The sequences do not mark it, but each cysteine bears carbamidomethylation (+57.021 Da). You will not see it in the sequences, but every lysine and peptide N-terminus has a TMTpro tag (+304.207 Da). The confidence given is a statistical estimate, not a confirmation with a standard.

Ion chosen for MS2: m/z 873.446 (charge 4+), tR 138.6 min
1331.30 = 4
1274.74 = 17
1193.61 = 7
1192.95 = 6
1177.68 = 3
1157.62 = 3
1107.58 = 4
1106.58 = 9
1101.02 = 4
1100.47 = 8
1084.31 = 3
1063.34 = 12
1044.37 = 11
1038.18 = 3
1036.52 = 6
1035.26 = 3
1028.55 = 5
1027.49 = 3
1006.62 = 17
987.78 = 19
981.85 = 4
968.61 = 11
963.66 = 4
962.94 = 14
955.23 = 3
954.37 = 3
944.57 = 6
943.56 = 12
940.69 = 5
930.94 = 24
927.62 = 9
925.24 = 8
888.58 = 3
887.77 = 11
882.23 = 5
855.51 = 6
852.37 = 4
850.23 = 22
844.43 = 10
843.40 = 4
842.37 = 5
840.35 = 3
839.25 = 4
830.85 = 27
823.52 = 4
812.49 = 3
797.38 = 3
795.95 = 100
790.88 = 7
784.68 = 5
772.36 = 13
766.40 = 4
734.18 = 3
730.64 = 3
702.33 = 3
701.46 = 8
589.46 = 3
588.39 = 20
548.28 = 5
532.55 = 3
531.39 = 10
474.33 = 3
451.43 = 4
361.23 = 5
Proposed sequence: EQPLDEEM(ox)KEAFQNAYLELGGLGER, very strong
Modified residues: oxidation on M8 | Molecular formula: C140[13C]14H242N34[15N]4O51S | Monoisotopic mass: 3489.7583 Da | Matched intensity: 44% | Backbone bonds with an ion: 13 of 24 | From protein: Sodium/potassium-transporting ATPase subunit alpha-3 (Atp1a3, Q6PIC6) | Location: 517-541 | Species: Mus musculus | Measured neutral mass: 3489.755 Da
Peaks accounted for: 361.23 y3; 474.33 y4; 531.39 y5; 588.39 y6; 701.46 y7; 943.56 y9; 1106.58 y10; 1177.68 y11; 772.36 b4; 887.77 b5; 927.62 b10++; 962.94 b11++; 1157.62 b14++; 795.95 b15+++; 1331.30 b17++; 812.49 y8-H2O; 532.55 y5 isotope; 702.33 y7 isotope; 888.58 b5 isotope; 944.57 y9 isotope; 1107.58 y10 isotope

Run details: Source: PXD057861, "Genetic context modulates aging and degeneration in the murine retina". Material from Mus musculus was analysed. Experimental condition: material: retina; mixed conditions: nine mouse strains at 4, 12 and 18 months, both sexes, plus pooled carrier channel. enzyme=trypsin. Instrument used: Orbitrap Eclipse. Fragmentation used: CID. The fragment scans are low resolution (about ±0.5 m/z).